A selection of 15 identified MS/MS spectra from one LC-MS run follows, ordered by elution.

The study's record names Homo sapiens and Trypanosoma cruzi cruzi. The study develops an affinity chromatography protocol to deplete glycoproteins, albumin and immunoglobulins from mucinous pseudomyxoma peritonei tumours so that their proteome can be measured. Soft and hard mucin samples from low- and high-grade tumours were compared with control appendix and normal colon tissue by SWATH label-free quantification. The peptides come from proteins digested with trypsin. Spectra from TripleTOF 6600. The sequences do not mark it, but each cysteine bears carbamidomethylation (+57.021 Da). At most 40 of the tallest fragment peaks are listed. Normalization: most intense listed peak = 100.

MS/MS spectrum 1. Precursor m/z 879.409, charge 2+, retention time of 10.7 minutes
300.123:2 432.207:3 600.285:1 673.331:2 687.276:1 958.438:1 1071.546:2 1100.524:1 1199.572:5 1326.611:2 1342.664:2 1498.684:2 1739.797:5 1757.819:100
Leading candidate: YHDRDVWKPEPCR - 90%
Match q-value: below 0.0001
Order not shown by the fragments: Y1-D3, R4-D5, V6-K8, P9-E10, P11-R13
Identified fragments: {"y3 +PCR": 432.21, "y8": 1071.55, "y10 +RD": 1342.66, "b5": 687.28, "b8 +VWK": 1100.52, "b10 +PE": 1326.61, "precursor": 1757.82}

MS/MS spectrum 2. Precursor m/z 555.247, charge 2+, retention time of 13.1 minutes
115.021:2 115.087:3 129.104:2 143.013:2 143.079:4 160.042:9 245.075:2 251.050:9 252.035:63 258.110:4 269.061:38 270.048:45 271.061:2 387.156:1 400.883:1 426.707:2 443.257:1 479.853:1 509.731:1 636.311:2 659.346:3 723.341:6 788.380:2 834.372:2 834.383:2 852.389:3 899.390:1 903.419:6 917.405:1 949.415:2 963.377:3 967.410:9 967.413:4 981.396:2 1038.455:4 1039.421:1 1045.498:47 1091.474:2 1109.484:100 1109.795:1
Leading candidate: AADESERGM[+15.9949]K - 90%
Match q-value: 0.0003
Order not shown by the fragments: E6-M9
Identified fragments: {"y5": 636.31, "y6 +S": 723.34, "y7 +E": 852.39, "y8 +D": 967.41, "y9 +A": 1038.46, "b2 +AA": 143.08, "b3 +D": 258.11, "b4 +E": 387.16, "b9": 963.38, "y1-H2O": 129.10, "y6-CH4SO": 659.35, "y7-H2O": 834.38, "y8-CH4SO": 903.42, "y8-H2O": 949.42, "a2": 115.09, "precursor": 1109.48}

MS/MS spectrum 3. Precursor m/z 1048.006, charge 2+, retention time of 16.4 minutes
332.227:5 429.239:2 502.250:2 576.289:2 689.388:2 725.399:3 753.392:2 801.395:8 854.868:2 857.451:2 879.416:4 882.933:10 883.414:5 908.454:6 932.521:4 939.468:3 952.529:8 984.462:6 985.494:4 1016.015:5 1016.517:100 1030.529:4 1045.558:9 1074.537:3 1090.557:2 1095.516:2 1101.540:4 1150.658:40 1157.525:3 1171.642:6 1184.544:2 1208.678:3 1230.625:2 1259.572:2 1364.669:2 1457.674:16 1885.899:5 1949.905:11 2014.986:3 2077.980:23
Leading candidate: RGQTCVVHYTGM[+15.9949]LEDGKK - 90%
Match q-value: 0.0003
Order not shown by the fragments: R1-V7, T10-G11, E14-D15, G16-K18
Identified fragments: {"y3 +GKK": 332.23, "y5 +ED": 576.29, "y6 +L": 689.39, "y10": 1157.53, "b7": 801.40, "b9 +HY": 1101.54, "b11 +TG": 1259.57, "y4-H2O": 429.24, "b10-H2O": 1184.54}

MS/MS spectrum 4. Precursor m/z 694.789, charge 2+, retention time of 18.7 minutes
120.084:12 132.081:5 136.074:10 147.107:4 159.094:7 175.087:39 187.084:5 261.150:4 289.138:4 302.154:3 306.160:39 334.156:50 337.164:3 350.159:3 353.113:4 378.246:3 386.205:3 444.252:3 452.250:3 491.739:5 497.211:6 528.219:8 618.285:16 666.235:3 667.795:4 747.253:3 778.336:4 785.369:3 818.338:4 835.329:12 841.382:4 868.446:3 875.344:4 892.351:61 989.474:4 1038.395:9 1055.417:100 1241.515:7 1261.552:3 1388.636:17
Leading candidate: FWYGGCGGNENK - 90%
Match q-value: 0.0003
Order not shown by the fragments: G5-C6, G7-K12
Identified fragments: {"y6": 618.29, "y8 +GC": 835.33, "y9 +G": 892.35, "y10 +Y": 1055.42, "y10^2+": 528.22, "y11 +W": 1241.52, "b2 +FW": 334.16, "b3 +Y": 497.21, "y9-NH3": 875.34, "y10-NH3": 1038.40, "a2": 306.16, "imm(F)": 120.08, "imm(Y)": 136.07, "imm(W)": 159.09}

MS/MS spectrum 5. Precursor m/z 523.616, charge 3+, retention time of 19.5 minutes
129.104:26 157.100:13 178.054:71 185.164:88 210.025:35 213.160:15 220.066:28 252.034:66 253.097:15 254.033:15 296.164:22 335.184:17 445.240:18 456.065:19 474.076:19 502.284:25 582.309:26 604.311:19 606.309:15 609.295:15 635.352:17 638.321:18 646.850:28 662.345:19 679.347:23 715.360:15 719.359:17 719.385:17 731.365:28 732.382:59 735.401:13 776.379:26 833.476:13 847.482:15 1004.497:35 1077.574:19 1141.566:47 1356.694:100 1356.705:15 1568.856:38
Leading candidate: VISKHDLGHFM[+15.9949]LR - 99%
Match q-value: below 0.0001
Order not shown by the fragments: S3-K4, F10-R13
Identified fragments: {"y4": 582.31, "y5 +H": 719.36, "y6 +G": 776.38, "y7^2+ +L": 445.24, "y8 +D": 1004.50, "y9 +H": 1141.57, "y11 +SK": 1356.69, "y12^2+ +I": 735.40, "b2 +VI": 213.16, "a2": 185.16, "precursor-CH4SO^3+": 502.28}

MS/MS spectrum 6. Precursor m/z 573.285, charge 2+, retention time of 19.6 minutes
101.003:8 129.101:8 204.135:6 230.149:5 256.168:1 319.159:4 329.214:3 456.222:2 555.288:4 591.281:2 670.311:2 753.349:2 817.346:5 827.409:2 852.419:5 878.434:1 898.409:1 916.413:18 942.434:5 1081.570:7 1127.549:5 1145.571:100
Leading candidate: TKVM[+15.9949]DVHDGK - 99%
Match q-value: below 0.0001
Order not shown by the fragments: T1-K2, G9-K10
Identified fragments: {"y2 +GK": 204.14, "y3 +D": 319.16, "y4 +H": 456.22, "y5 +V": 555.29, "y6 +D": 670.31, "y7 +M[+15.9949]": 817.35, "y8 +V": 916.41, "b2 +TK": 230.15, "b3 +V": 329.21, "b5 +M[+15.9949]D": 591.28, "b7 +VH": 827.41, "b8 +D": 942.43, "y1-H2O": 129.10, "y7-CH4SO": 753.35, "y8-CH4SO": 852.42, "y8-H2O": 898.41, "b8-CH4SO": 878.43}

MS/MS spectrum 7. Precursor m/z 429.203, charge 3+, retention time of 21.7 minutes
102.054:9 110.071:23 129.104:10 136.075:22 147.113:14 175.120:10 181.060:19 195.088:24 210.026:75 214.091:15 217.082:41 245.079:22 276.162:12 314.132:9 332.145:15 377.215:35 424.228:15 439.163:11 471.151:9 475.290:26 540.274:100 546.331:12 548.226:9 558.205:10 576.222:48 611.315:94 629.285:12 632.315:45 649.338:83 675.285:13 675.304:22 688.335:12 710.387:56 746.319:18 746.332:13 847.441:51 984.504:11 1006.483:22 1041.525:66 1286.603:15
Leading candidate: DEGHHVAYTTR - 99%
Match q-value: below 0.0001
Order not shown by the fragments: D1-E2
Identified fragments: {"y1 +R": 175.12, "y2 +T": 276.16, "y3 +T": 377.22, "y4 +Y": 540.27, "y5 +A": 611.32, "y6 +V": 710.39, "y7 +H": 847.44, "y7^2+": 424.23, "y8 +H": 984.50, "y9 +G": 1041.53, "b2 +DE": 245.08, "b4 +GH": 439.16, "b5 +H": 576.22, "b6 +V": 675.29, "b7 +A": 746.32, "b5-H2O": 558.21, "a2": 217.08, "a5": 548.23, "GH internal": 195.09, "GHH internal": 332.15, "imm(E)": 102.05, "imm(H)": 110.07, "imm(Y)": 136.08}

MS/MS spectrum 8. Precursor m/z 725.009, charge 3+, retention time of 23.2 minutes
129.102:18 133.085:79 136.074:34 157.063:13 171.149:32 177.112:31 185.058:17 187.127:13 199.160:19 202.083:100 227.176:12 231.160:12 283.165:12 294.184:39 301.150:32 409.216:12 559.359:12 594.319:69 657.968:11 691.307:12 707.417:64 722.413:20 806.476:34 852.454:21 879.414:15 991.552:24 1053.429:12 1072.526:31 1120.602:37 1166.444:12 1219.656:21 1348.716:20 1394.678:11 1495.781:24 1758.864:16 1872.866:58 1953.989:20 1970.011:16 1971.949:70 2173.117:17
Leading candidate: SNVDM[+15.9949]DFEVENAVLGKDFK - 99%
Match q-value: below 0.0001
Order not shown by the fragments: S1-N2, M5-D6, N11-A12, G15-K16, F18-K19
Identified fragments: {"y2 +FK": 294.18, "y3 +D": 409.22, "y5 +GK": 594.32, "y6 +L": 707.42, "y7 +V": 806.48, "y9 +NA": 991.55, "y10 +E": 1120.60, "y11 +V": 1219.66, "y12 +E": 1348.72, "y13 +F": 1495.78, "y15^2+ +M[+15.9949]D": 879.41, "y16 +D": 1872.87, "y17 +V": 1971.95, "b2 +SN": 202.08, "b3 +V": 301.15, "b9": 1053.43, "y1-H2O": 129.10, "b2-NH3": 185.06}

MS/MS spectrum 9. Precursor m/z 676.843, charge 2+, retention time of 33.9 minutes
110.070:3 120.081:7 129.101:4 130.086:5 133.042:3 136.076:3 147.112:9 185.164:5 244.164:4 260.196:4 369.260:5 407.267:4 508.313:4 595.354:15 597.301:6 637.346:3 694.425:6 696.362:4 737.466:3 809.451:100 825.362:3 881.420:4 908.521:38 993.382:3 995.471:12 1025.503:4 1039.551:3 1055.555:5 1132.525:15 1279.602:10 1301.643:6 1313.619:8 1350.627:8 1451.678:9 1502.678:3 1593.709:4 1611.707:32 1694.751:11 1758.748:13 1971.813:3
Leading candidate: VDIYLMQDDLK - 90%
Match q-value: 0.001
Order not shown by the fragments: V1-I3, Y4-D9
Identified fragments: {"y1 +K": 147.11, "y2 +L": 260.20, "y8": 1025.50, "y1-H2O": 129.10, "y1-NH3": 130.09, "imm(Y)": 136.08}

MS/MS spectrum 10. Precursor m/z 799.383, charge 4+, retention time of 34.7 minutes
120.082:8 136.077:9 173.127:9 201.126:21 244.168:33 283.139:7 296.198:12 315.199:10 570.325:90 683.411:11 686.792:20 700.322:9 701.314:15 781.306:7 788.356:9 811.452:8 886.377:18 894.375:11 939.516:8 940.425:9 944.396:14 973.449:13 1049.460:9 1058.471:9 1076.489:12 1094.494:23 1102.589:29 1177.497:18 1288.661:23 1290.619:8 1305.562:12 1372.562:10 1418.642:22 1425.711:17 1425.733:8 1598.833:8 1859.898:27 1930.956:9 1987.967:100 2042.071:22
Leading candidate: VTISCTGSSSNIGAGYDVHWYQQLPGTAPK - 90%
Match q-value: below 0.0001
Order not shown by the fragments: V1-T2, I3-N11, G15-V18, P25-T27, P29-K30
Identified fragments: {"y2 +PK": 244.17, "y3 +A": 315.20, "y6 +PGT": 570.33, "y7 +L": 683.41, "y8 +Q": 811.45, "y9 +Q": 939.52, "y10 +Y": 1102.59, "y11 +W": 1288.66, "y12 +H": 1425.73, "y16": 1859.90, "y17 +A": 1930.96, "y18 +G": 1987.97, "b2 +VT": 201.13, "b11": 1094.49, "b3-H2O": 296.20, "b8-H2O": 788.36, "b11-H2O": 1076.49, "a2": 173.13, "imm(Y)": 136.08}

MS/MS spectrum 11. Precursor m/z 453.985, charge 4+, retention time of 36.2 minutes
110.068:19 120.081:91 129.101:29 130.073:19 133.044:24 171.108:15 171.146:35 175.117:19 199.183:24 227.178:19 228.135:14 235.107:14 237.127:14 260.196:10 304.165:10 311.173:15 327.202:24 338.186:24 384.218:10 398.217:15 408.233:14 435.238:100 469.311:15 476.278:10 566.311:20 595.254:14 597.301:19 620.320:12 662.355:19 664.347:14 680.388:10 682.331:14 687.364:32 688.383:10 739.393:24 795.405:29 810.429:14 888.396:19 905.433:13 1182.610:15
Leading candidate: LGPNYLHIPVNCPYR - 90%
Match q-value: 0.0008
Order not shown by the fragments: L1-H7, P9-C12
Identified fragments: {"y1 +R": 175.12, "y2 +Y": 338.19, "y3 +P": 435.24, "y7": 905.43, "b7": 795.41, "b7^2+": 398.22, "y7-NH3": 888.40, "PVN internal": 311.17, "imm(H)": 110.07, "imm(C(cam))": 133.04}

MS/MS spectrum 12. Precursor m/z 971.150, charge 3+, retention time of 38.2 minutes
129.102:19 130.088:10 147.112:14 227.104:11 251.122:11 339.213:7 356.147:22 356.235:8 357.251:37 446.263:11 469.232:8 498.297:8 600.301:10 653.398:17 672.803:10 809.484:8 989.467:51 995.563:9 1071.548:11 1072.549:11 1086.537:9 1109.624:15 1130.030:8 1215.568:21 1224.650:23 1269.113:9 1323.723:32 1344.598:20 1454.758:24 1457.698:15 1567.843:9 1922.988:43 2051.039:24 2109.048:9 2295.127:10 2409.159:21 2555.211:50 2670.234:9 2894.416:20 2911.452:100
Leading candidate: KLNFNGEGEPEELMVDNWRPAQPLK - 99%
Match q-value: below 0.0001
Order not shown by the fragments: K1-L2, G6-E7, G8-E9, W18-R19, P20-Q22, P23-L24
Identified fragments: {"y1 +K": 147.11, "y3 +PL": 357.25, "y6 +PAQ": 653.40, "y8 +WR": 995.56, "y8^2+": 498.30, "y9 +N": 1109.62, "y10 +D": 1224.65, "y11 +V": 1323.72, "y12 +M": 1454.76, "y13 +L": 1567.84, "y16 +PEE": 1922.99, "y18 +GE": 2109.05, "y20 +GE": 2295.13, "y21 +N": 2409.16, "y23 +NF": 2670.23, "b3 +KLN": 356.24, "b9": 989.47, "b10 +P": 1086.54, "b11 +E": 1215.57, "b12 +E": 1344.60, "b12^2+": 672.80, "b13 +L": 1457.70, "b19^2+": 1130.03, "b22 +PAQ": 2555.21, "y1-H2O": 129.10, "y1-NH3": 130.09, "b22-H2O^2+": 1269.11, "precursor": 2911.45, "EP internal": 227.10, "EPE internal": 356.15, "PEEL internal": 469.23}

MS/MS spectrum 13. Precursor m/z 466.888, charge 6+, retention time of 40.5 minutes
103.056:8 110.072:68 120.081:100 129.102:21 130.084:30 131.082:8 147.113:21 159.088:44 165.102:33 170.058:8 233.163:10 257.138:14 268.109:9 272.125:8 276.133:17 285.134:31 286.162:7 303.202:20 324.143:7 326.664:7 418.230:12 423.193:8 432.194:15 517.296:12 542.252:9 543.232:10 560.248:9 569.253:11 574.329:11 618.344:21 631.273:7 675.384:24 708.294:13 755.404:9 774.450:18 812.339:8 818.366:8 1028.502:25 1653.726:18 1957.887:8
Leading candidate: LFQFHFHWGSTNEHGSEHTVDGVK - 90%
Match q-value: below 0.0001
Order not shown by the fragments: L1-W8, G9-H14, G15-E17, G22-V23
Identified fragments: {"y1 +K": 147.11, "y3 +GV": 303.20, "y4 +D": 418.23, "y5 +V": 517.30, "y6 +T": 618.34, "y7 +H": 755.40, "y10 +GSE": 1028.50, "y16": 1653.73, "y1-H2O": 129.10, "y1-NH3": 130.08, "y16-H2O^2+": 818.37, "a2": 233.16, "FH-CO internal": 257.14, "VDG internal": 272.13, "FQ internal": 276.13, "FH internal": 285.13, "HW internal": 324.14, "imm(H)": 110.07, "imm(F)": 120.08}

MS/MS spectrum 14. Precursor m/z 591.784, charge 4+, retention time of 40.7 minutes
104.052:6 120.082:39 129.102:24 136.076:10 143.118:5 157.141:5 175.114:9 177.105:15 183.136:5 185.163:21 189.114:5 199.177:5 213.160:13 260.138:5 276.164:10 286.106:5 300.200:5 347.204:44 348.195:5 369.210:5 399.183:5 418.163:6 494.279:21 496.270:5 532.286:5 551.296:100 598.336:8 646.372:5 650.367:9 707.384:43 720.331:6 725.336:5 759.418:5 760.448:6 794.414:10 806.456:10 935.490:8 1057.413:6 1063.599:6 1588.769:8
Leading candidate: LVSSENFDDYMKEVGVGFATR - 99%
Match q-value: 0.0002
Order not shown by the fragments: L1-V2, S3-M11, T20-R21
Identified fragments: {"y2 +TR": 276.16, "y3 +A": 347.20, "y4 +F": 494.28, "y5 +G": 551.30, "y6 +V": 650.37, "y7 +G": 707.38, "y8 +V": 806.46, "y9 +E": 935.49, "y10 +K": 1063.60, "b2 +LV": 213.16, "b4-H2O": 369.21, "a2": 185.16, "imm(M)": 104.05, "imm(F)": 120.08, "imm(Y)": 136.08}

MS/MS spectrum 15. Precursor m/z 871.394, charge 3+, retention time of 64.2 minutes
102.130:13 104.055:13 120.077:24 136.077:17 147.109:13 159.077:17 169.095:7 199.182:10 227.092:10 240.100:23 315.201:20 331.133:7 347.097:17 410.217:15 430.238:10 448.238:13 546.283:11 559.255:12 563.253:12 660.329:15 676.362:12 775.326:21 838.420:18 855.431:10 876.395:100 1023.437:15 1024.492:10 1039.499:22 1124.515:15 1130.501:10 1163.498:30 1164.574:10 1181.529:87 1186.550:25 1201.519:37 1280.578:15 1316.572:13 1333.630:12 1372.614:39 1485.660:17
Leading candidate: LLNNWDVCADMVGTFTDTEDPAK - 90%
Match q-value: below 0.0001
Order not shown by the fragments: L1-V7, C8-D10, T14-F15, T16-D17, T18-E19, P21-K23
Identified fragments: {"y3 +PAK": 315.20, "y4 +D": 430.24, "y6 +TE": 660.33, "y8 +TD": 876.40, "y10 +TF": 1124.52, "y11 +G": 1181.53, "y12 +V": 1280.58, "b7": 855.43, "b10 +CAD": 1201.52, "b7-NH3": 838.42, "a2": 199.18, "GT internal": 159.08, "PA internal": 169.10, "imm(M)": 104.06}